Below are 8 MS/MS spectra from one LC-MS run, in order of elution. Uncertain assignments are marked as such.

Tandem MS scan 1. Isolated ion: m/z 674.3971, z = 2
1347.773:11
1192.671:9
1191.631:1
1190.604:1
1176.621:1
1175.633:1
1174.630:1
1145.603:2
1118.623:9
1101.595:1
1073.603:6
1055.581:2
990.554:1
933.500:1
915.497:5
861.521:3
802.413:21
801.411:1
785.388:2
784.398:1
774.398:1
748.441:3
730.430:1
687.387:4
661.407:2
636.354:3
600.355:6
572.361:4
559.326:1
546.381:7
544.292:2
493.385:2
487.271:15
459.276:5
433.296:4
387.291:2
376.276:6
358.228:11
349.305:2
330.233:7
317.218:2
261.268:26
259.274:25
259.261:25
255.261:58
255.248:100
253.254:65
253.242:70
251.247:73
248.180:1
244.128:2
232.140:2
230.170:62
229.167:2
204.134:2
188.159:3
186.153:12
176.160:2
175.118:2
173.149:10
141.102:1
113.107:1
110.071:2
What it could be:
#1 [TMT6plex]-QELSDGLK[TMT6plex] | 65%
#2 [TMT6plex]-QELSDLGK[TMT6plex] | 25%
Two adjacent residues could be the other way round.
Peak labels (top candidate):
1347.773:11 (?)
1192.671:9 (?)
1191.631:1 (?)
1190.604:1 (?)
1176.621:1 (?)
1175.633:1 (?)
1174.630:1 (?)
1145.603:2 (?)
1118.623:9 (?)
1101.595:1 (?)
1073.603:6 (?)
1055.581:2 (?)
990.554:1 (?)
933.500:1 (?)
915.497:5 (?)
861.521:3 (y6)
802.413:21 (b5)
801.411:1 (?)
785.388:2 (b5-NH3)
784.398:1 (b5-H2O)
774.398:1 (?)
748.441:3 (y5)
730.430:1 (y5-H2O)
687.387:4 (b4)
661.407:2 (y4)
636.354:3 (?)
600.355:6 (b3)
572.361:4 (a3)
559.326:1 (?)
546.381:7 (y3)
544.292:2 (?)
493.385:2 (?)
487.271:15 (b2)
459.276:5 (a2)
433.296:4 (?)
387.291:2 (?)
376.276:6 (y1)
358.228:11 (b1)
349.305:2 (?)
330.233:7 (a1)
317.218:2 (?)
261.268:26 (?)
259.274:25 (?)
259.261:25 (?)
255.261:58 (?)
255.248:100 (?)
253.254:65 (?)
253.242:70 (?)
251.247:73 (?)
248.180:1 (?)
244.128:2 (?)
232.140:2 (?)
230.170:62 (intact tag)
229.167:2 (?)
204.134:2 (?)
188.159:3 (?)
186.153:12 (?)
176.160:2 (?)
175.118:2 (?)
173.149:10 (?)
141.102:1 (?)
113.107:1 (?)
110.071:2 (?)

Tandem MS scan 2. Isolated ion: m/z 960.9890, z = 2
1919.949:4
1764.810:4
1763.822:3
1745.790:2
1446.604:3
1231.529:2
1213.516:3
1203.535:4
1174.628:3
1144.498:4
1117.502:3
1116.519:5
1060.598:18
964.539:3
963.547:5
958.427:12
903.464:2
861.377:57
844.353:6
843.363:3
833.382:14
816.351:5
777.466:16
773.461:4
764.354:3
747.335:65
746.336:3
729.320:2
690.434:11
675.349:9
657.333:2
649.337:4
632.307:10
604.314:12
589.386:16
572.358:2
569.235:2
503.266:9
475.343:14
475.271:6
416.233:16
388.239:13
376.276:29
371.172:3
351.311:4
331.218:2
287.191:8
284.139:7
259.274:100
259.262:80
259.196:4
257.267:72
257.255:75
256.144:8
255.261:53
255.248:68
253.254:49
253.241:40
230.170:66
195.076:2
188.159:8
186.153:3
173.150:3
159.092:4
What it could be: no reliable match

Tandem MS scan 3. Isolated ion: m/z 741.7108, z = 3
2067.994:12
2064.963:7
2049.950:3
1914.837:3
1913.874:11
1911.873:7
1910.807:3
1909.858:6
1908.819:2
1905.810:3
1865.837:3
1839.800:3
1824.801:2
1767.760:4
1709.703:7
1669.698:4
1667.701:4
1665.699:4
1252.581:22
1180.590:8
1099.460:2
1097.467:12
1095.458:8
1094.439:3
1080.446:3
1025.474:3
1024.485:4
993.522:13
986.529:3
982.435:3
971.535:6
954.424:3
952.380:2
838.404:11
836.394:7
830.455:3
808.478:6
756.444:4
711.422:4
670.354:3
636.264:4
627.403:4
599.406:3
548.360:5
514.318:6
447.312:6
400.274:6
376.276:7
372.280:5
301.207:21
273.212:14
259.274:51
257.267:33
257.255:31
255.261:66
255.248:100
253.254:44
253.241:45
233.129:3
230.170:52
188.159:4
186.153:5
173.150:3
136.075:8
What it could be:
#1 [TMT6plex]-AVGGLETEEDYPYTAK[TMT6plex], carrying a sodium ion in place of a proton (+21.982 Da) at an undetermined site | 90%
From protein: Cathepsin L (MGAL_10B048562, A0A8B6ERX1)
Protein positions: 226-241
Peak labels:
2067.994:12 (?)
2064.963:7 (?)
2049.950:3 (?)
1914.837:3 (?)
1913.874:11 (?)
1911.873:7 (?)
1910.807:3 (?)
1909.858:6 (?)
1908.819:2 (?)
1905.810:3 (?)
1865.837:3 (?)
1839.800:3 (?)
1824.801:2 (?)
1767.760:4 (?)
1709.703:7 (?)
1669.698:4 (?)
1667.701:4 (?)
1665.699:4 (?)
1252.581:22 (b10)
1180.590:8 (?)
1099.460:2 (?)
1097.467:12 (?)
1095.458:8 (?)
1094.439:3 (?)
1080.446:3 (?)
1025.474:3 (?)
1024.485:4 (?)
993.522:13 (?)
986.529:3 (b8)
982.435:3 (?)
971.535:6 (y6)
954.424:3 (?)
952.380:2 (?)
838.404:11 (?)
836.394:7 (?)
830.455:3 (?)
808.478:6 (y5)
756.444:4 (b6)
711.422:4 (y4)
670.354:3 (?)
636.264:4 (?)
627.403:4 (b5)
599.406:3 (a5)
548.360:5 (y3)
514.318:6 (b4)
447.312:6 (y2)
400.274:6 (b2)
376.276:7 (y1)
372.280:5 (a2)
301.207:21 (b1)
273.212:14 (a1)
259.274:51 (?)
257.267:33 (?)
257.255:31 (?)
255.261:66 (?)
255.248:100 (?)
253.254:44 (?)
253.241:45 (?)
233.129:3 (?)
230.170:52 (intact tag)
188.159:4 (?)
186.153:5 (?)
173.150:3 (?)
136.075:8 (Y immonium)

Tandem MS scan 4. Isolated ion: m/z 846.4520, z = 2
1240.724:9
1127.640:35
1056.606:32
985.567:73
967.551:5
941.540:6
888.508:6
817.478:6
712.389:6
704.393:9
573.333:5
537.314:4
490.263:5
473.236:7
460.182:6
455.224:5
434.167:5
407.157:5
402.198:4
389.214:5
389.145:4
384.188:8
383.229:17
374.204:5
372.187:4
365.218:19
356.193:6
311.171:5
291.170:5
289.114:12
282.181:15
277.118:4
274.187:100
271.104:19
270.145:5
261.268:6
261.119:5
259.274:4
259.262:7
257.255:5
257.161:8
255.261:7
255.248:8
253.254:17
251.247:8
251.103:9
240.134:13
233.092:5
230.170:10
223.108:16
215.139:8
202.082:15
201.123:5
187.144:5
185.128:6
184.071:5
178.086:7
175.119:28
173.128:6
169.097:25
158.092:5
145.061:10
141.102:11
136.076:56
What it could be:
#1 YSGGSLAAPALTITDVR | 99%
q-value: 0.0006
From protein: Obscurin-RhoGEF (MGAL_10B050380, A0A8B6D3Z8)
Protein positions: 2004-2020
Order not shown by the fragments: Y1-S2, G3-S5, T12-I13
Peak labels:
1240.724:9 (y12)
1127.640:35 (y11)
1056.606:32 (y10)
985.567:73 (y9)
967.551:5 (y9-H2O)
941.540:6 (?)
888.508:6 (y8)
817.478:6 (y7)
712.389:6 (?)
704.393:9 (y6)
573.333:5 (?)
537.314:4 (?)
490.263:5 (y4)
473.236:7 (y4-NH3)
460.182:6 (?)
455.224:5 (?)
434.167:5 (b5-H2O)
407.157:5 (?)
402.198:4 (?)
389.214:5 (y3)
389.145:4 (?)
384.188:8 (?)
383.229:17 (int. PALT)
374.204:5 (?)
372.187:4 (y3-NH3)
365.218:19 (?)
356.193:6 (?)
311.171:5 (int. AAPA)
291.170:5 (?)
289.114:12 (int. SGGS)
282.181:15 (int. PAL)
277.118:4 (?)
274.187:100 (y2)
271.104:19 (?)
270.145:5 (?)
261.268:6 (?)
261.119:5 (?)
259.274:4 (?)
259.262:7 (?)
257.255:5 (?)
257.161:8 (y2-NH3)
255.261:7 (?)
255.248:8 (?)
253.254:17 (?)
251.247:8 (?)
251.103:9 (b2)
240.134:13 (int. AAP)
233.092:5 (b2-H2O)
230.170:10 (?)
223.108:16 (a2)
215.139:8 (int. LT)
202.082:15 (int. SGG)
201.123:5 (int. SL)
187.144:5 (int. LT-CO)
185.128:6 (int. LA)
184.071:5 (int. SGG-H2O)
178.086:7 (?)
175.119:28 (y1)
173.128:6 (int. SL-CO)
169.097:25 (int. AP)
158.092:5 (y1-NH3)
145.061:10 (int. SG)
141.102:11 (int. AP-CO)
136.076:56 (Y immonium)

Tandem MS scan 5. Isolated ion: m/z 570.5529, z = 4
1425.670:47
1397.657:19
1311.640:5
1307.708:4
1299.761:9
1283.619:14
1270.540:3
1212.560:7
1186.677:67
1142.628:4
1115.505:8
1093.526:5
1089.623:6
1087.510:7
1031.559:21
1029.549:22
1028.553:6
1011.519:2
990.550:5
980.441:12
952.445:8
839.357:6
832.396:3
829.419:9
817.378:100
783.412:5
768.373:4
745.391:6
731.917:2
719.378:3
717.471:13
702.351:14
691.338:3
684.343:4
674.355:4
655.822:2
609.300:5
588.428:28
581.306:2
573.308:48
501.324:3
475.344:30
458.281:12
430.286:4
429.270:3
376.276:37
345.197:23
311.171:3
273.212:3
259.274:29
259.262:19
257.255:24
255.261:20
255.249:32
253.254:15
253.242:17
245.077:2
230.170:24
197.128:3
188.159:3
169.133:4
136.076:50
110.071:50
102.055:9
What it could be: unknown

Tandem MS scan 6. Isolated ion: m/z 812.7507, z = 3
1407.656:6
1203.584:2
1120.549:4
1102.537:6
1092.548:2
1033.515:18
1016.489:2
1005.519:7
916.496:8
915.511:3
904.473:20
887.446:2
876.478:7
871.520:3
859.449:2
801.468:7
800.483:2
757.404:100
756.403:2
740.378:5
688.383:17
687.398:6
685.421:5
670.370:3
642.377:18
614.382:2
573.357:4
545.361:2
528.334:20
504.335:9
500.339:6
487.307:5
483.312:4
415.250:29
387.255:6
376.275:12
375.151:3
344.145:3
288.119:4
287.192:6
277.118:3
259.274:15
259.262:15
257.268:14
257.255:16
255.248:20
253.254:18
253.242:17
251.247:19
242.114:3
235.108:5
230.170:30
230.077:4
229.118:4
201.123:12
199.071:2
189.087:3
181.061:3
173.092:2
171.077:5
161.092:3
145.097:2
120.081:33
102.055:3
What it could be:
#1 [TMT6plex]-GQLNDFESTADIDIN[Ammonia-loss]SQK[TMT6plex] | 75%
Peak labels:
1407.656:6 (b11)
1203.584:2 (b9-H2O)
1120.549:4 (b8)
1102.537:6 (b8-H2O)
1092.548:2 (a8)
1033.515:18 (b7)
1016.489:2 (b7-NH3)
1005.519:7 (a7)
916.496:8 (y6)
915.511:3 (?)
904.473:20 (b6)
887.446:2 (b6-NH3)
876.478:7 (a6)
871.520:3 (?)
859.449:2 (?)
801.468:7 (y5)
800.483:2 (?)
757.404:100 (b5)
756.403:2 (?)
740.378:5 (b5-NH3)
688.383:17 (y4)
687.398:6 (?)
685.421:5 (?)
670.370:3 (y4-H2O)
642.377:18 (b4)
614.382:2 (a4)
573.357:4 (y3-H2O)
545.361:2 (?)
528.334:20 (b3)
504.335:9 (y2)
500.339:6 (a3)
487.307:5 (y2-NH3)
483.312:4 (?)
415.250:29 (b2)
387.255:6 (a2)
376.275:12 (y1)
375.151:3 (int. STAD)
344.145:3 (int. DID)
288.119:4 (int. TAD)
287.192:6 (b1)
277.118:3 (int. FE)
259.274:15 (?)
259.262:15 (?)
257.268:14 (?)
257.255:16 (?)
255.248:20 (?)
253.254:18 (?)
253.242:17 (?)
251.247:19 (?)
242.114:3 (?)
235.108:5 (?)
230.170:30 (intact tag)
230.077:4 (int. ND)
229.118:4 (int. DI)
201.123:12 (int. DI-CO)
199.071:2 (?)
189.087:3 (int. ST)
181.061:3 (?)
173.092:2 (int. TA)
171.077:5 (int. ST-H2O)
161.092:3 (int. ST-CO)
145.097:2 (int. TA-CO)
120.081:33 (F immonium)
102.055:3 (E immonium)

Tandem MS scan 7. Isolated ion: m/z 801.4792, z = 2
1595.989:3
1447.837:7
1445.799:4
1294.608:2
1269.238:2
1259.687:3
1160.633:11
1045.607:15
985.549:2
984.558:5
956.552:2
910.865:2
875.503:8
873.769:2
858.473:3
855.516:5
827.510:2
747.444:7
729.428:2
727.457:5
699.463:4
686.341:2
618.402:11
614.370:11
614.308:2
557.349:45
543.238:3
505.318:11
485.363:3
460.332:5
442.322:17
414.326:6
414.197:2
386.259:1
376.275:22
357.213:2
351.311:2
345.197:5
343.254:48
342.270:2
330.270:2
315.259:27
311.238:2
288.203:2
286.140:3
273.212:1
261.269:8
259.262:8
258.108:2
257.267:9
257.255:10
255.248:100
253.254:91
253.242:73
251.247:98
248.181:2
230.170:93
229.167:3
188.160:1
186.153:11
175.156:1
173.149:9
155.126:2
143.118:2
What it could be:
#1 [TMT6plex]-LVN[Deamidated]GIQELEK[TMT6plex] | 99%
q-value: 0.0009
From protein: Arginine kinase (MGAL_10B039074, A0A8B6G3L2)
Protein positions: 262-271
Order not shown by the fragments: none
Peak labels:
1595.989:3 (?)
1447.837:7 (?)
1445.799:4 (?)
1294.608:2 (?)
1269.238:2 (?)
1259.687:3 (?)
1160.633:11 (y8)
1045.607:15 (y7)
985.549:2 (?)
984.558:5 (b7)
956.552:2 (?)
910.865:2 (?)
875.503:8 (y5)
873.769:2 (?)
858.473:3 (y5-NH3)
855.516:5 (b6)
827.510:2 (?)
747.444:7 (y4)
729.428:2 (y4-H2O)
727.457:5 (b5)
699.463:4 (a5)
686.341:2 (?)
618.402:11 (y3)
614.370:11 (b4)
614.308:2 (?)
557.349:45 (b3)
543.238:3 (?)
505.318:11 (y2)
485.363:3 (?)
460.332:5 (?)
442.322:17 (b2)
414.326:6 (a2)
414.197:2 (int. N[Deamidated]GIQ)
386.259:1 (?)
376.275:22 (y1)
357.213:2 (?)
351.311:2 (?)
345.197:5 (?)
343.254:48 (b1)
342.270:2 (?)
330.270:2 (?)
315.259:27 (a1)
311.238:2 (?)
288.203:2 (?)
286.140:3 (int. N[Deamidated]GI)
273.212:1 (?)
261.269:8 (?)
259.262:8 (?)
258.108:2 (?)
257.267:9 (?)
257.255:10 (?)
255.248:100 (?)
253.254:91 (?)
253.242:73 (?)
251.247:98 (?)
248.181:2 (?)
230.170:93 (intact tag)
229.167:3 (?)
188.160:1 (?)
186.153:11 (?)
175.156:1 (?)
173.149:9 (?)
155.126:2 (?)
143.118:2 (?)

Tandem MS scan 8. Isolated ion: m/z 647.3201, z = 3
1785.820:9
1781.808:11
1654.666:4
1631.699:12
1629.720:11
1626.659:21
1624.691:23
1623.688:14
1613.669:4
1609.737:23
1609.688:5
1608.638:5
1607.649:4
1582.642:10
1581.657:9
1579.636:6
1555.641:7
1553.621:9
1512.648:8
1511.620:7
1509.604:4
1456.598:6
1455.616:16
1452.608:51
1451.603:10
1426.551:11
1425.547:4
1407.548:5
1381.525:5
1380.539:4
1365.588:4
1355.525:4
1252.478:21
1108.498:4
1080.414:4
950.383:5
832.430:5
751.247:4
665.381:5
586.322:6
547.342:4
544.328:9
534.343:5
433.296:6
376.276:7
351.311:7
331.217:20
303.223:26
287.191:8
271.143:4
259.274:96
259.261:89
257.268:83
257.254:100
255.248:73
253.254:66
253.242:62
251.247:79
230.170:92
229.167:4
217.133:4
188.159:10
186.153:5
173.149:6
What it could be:
#1 [TMT6plex]-TPFQEYEEMTGK[TMT6plex] plus a sodium ion in place of a proton (+21.982 Da), site not determined | 40%
Peak labels:
1785.820:9 (?)
1781.808:11 (?)
1654.666:4 (?)
1631.699:12 (?)
1629.720:11 (?)
1626.659:21 (?)
1624.691:23 (?)
1623.688:14 (?)
1613.669:4 (?)
1609.737:23 (y11)
1609.688:5 (?)
1608.638:5 (?)
1607.649:4 (?)
1582.642:10 (?)
1581.657:9 (?)
1579.636:6 (?)
1555.641:7 (?)
1553.621:9 (?)
1512.648:8 (?)
1511.620:7 (?)
1509.604:4 (?)
1456.598:6 (?)
1455.616:16 (?)
1452.608:51 (?)
1451.603:10 (?)
1426.551:11 (?)
1425.547:4 (?)
1407.548:5 (?)
1381.525:5 (?)
1380.539:4 (?)
1365.588:4 (?)
1355.525:4 (?)
1252.478:21 (?)
1108.498:4 (y7)
1080.414:4 (?)
950.383:5 (?)
832.430:5 (b5)
751.247:4 (?)
665.381:5 (y4)
586.322:6 (?)
547.342:4 (a3)
544.328:9 (?)
534.343:5 (y3)
433.296:6 (y2)
376.276:7 (y1)
351.311:7 (?)
331.217:20 (b1)
303.223:26 (a1)
287.191:8 (?)
271.143:4 (?)
259.274:96 (?)
259.261:89 (?)
257.268:83 (?)
257.254:100 (?)
255.248:73 (?)
253.254:66 (?)
253.242:62 (?)
251.247:79 (?)
230.170:92 (intact tag)
229.167:4 (?)
217.133:4 (?)
188.159:10 (?)
186.153:5 (?)
173.149:6 (?)

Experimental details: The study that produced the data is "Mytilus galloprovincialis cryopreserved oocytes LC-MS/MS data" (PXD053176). The sample under study is from Mytilus galloprovincialis. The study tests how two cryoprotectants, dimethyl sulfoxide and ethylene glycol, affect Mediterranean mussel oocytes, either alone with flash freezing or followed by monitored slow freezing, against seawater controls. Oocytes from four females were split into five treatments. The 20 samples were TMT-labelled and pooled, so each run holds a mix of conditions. Sample details: material: oocytes; multiplexed conditions: seawater control, DMSO 1.5 M, ethylene glycol 1.5 M, each cryoprotectant with flash freezing or monitored slow freezing; fraction: 3. The proteins underwent trypsin digestion. Spectrometer: LTQ Orbitrap Elite.